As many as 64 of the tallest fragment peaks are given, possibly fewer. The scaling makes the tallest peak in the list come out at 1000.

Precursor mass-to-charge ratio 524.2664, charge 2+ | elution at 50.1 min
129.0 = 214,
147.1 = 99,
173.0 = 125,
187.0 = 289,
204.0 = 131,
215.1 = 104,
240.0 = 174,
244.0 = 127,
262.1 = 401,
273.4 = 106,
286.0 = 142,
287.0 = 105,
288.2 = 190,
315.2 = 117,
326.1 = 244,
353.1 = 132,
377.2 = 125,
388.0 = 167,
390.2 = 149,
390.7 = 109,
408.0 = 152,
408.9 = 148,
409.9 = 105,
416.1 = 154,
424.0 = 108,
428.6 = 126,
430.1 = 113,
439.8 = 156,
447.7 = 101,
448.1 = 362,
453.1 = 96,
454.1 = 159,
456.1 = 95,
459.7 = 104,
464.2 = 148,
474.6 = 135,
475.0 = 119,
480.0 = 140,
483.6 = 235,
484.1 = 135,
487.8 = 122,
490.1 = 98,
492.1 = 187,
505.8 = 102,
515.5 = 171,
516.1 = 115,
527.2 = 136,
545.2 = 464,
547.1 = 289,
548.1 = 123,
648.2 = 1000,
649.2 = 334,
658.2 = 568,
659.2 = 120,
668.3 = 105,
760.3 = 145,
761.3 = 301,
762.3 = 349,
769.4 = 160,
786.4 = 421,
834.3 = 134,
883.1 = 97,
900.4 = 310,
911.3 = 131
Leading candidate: M[Oxidation]NQLEQLR
Confidence: almost certain
Chemical formula: C42H74N14O15S
Calculated mass: 1046.5179 Da
Precursor mass error: +0.4 ppm
Share of listed intensity explained: 26%
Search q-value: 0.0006
Protein match: Transaldolase (tal, Q0K979)
Order not fixed by the main ion series: L7-R8
Fragment annotation:
| m/z | ion |
|---|---|
| 244.0 | b2-H2O+ |
| 262.1 | b2+ |
| 288.2 | y2+ |
| 390.2 | b3+ |
| 416.1 | y3+ |
| 527.2 | y4-H2O+ |
| 545.2 | y4+ |
| 658.2 | y5+ |
| 659.2 | y5+ M+1 |
| 760.3 | b6+ |
| 786.4 | y6+ |
| 900.4 | y7+ |

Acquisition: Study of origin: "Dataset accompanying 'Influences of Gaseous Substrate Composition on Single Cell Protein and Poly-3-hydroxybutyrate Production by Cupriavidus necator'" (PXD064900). Sample organism: Cupriavidus necator H16. Recorded for this sample: strain: H16 (ATCC 17699); material: cell pellet; medium: defined minimal medium DSM 55 modified. Protease used: trypsin. Acquired on Orbitrap Fusion Lumos. MS2 resolution: low (0.5 m/z tolerance).